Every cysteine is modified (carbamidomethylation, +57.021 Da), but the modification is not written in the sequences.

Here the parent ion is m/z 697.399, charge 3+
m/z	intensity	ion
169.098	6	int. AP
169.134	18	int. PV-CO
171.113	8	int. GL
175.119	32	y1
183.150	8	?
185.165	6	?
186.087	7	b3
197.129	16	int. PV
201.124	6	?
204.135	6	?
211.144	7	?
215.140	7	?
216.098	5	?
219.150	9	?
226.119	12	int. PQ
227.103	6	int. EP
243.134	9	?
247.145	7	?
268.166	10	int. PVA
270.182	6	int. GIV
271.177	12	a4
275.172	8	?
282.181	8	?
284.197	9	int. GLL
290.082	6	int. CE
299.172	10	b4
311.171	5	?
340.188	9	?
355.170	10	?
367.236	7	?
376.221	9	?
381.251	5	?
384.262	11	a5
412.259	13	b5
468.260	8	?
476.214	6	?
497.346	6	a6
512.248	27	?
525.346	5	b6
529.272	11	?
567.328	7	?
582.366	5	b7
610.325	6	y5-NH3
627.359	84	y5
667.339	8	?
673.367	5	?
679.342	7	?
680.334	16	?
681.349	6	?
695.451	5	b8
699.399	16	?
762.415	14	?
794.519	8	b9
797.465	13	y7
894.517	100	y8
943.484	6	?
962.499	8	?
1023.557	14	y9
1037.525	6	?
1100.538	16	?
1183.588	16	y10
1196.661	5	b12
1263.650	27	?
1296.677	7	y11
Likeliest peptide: GAGLLLGIVLCEPVAPQVQR
How sure: high
Could also be: none
Modifications: only the fixed ones; Intensity explained: 59%; Bond coverage: 13 of 19; Precursor neutral mass: 2089.175 Da

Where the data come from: Species: Streptomyces rimosus subsp. rimosus. Conditions of this sample: material: cells. Digestion: trypsin. The mass spectrometer used for acquisition was Q Exactive HF. Fragments with a clear isotope pattern were recalculated as singly charged ions.